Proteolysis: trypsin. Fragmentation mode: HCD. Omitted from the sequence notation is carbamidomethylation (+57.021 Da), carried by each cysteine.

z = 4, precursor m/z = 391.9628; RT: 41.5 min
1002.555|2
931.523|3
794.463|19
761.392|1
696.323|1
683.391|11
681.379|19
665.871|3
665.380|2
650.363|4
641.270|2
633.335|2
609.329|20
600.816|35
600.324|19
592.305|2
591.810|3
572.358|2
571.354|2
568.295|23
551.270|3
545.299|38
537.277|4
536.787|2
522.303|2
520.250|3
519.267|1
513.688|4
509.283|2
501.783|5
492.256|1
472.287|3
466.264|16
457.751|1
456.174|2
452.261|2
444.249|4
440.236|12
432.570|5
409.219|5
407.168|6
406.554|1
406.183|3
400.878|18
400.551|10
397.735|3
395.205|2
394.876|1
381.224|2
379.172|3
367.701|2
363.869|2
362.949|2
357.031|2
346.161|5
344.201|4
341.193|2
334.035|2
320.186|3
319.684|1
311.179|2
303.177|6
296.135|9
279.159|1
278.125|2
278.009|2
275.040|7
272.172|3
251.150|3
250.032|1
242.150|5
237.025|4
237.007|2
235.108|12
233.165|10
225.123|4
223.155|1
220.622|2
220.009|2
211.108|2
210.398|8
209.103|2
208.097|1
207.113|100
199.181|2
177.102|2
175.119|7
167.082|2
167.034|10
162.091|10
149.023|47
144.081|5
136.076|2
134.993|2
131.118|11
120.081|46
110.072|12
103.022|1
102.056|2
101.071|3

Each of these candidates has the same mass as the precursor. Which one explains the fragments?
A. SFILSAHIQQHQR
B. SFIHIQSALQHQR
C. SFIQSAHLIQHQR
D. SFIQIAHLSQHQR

C fits best.

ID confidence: 99%
Assignments:
y1+	175.119
y2+	303.177
y3+	440.236
y3++	220.622
y4+	568.295
y5+	681.379
y5++	341.193
y6+	794.463
y6++	397.735
y7+	931.523
y7++	466.264
y7+++	311.179
y8+	1002.555
y8++	501.783
y9++	545.299
y9+++	363.869
y10++	609.329
y10+++	406.554
y11++	665.871
y11+++	444.249
b2+	235.108
y4-NH3+	551.270
y7-NH3++	457.751
y9-NH3++	536.787
y10-H2O++	600.324
y10-NH3++	600.816
a2+	207.113
internal-AH	209.103
internal-HL-CO	223.155
internal-IQ	242.150
internal-HL	251.150
internal-SAH-H2O	278.125
internal-SAH	296.135
internal-SAHL	409.219
imm. Q	101.071
imm. H	110.072
imm. F	120.081